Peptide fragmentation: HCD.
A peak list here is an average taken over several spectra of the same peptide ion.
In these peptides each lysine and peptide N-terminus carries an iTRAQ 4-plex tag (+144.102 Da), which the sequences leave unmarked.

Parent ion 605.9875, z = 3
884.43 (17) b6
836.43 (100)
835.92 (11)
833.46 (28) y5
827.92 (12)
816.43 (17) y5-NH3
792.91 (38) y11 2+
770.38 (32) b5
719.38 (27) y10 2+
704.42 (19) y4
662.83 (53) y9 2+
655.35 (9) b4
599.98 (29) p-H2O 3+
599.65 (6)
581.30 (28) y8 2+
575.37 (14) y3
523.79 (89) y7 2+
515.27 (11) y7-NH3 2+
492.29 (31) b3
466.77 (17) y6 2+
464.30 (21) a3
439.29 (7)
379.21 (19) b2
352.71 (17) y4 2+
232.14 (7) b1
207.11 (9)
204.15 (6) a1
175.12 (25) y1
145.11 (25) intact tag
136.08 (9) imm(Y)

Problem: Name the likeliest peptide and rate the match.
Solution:
1) SFIYDNVEEQKR: high

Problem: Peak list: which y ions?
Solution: y1, y3, y4, y5, y6, y7, y8, y9, y10 and y11.